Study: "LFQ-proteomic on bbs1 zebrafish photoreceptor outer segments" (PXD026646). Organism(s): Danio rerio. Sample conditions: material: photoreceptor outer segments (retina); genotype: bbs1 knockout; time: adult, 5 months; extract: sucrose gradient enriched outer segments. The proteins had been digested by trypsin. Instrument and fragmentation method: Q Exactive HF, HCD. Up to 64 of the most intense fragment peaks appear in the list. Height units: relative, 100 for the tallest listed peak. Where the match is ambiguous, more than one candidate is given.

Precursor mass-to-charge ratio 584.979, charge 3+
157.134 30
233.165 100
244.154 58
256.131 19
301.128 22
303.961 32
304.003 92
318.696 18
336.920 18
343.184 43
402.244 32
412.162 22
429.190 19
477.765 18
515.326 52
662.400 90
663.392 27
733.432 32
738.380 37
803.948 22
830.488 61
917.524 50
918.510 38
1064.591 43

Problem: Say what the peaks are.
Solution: {"233.165": "a2", "256.131": "internal SPA", "301.128": "internal YH", "402.244": "y3", "429.190": "internal QYH", "515.326": "y4", "662.400": "y5", "733.432": "y6", "738.380": "y12-NH3²⁺", "830.488": "y7", "917.524": "y8", "1064.591": "y9"}

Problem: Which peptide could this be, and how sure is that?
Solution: FIQYHFSPAFLNLR (99%)

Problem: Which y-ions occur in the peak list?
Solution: y3, y4, y5, y6, y7, y8 and y9.

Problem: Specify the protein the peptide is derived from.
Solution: Protein unc-119 homolog B-B isoform X8 (unc119c, A0A8M3AR02), residues 142 to 155.

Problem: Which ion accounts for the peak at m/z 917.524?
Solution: The peak at m/z 917.524 is y8: the last 8 residues (SPAFLNLR), charge 1+.